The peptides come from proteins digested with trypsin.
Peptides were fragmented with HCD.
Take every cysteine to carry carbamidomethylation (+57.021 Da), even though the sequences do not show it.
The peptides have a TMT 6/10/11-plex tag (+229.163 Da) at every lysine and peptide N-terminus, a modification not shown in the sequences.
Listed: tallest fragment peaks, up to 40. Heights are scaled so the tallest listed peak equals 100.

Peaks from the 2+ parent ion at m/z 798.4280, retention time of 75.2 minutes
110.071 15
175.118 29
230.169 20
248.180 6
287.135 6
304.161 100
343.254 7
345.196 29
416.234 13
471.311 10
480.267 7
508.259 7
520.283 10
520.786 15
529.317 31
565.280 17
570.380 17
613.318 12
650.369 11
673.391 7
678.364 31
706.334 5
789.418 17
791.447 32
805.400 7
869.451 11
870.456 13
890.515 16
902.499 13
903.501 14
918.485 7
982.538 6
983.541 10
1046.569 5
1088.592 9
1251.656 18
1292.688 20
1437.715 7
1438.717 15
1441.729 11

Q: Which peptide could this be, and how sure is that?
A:
#1 DYGLLVSSLDER, 0.99

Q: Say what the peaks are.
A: [(304.161, "y2"), (791.447, "b5"), (678.364, "b4"), (175.118, "y1"), (345.196, "b1"), (230.169, "intact tag"), (1292.688, "b10"), (1251.656, "y11"), (565.280, "b3"), (789.418, "precursor-H2O 2+"), (890.515, "b6"), (650.369, "a4"), (1088.592, "y10"), (508.259, "b2"), (805.400, "y7"), (480.267, "a2"), (918.485, "y8"), (287.135, "y2-NH3"), (1046.569, "b8-H2O"), (706.334, "y6")]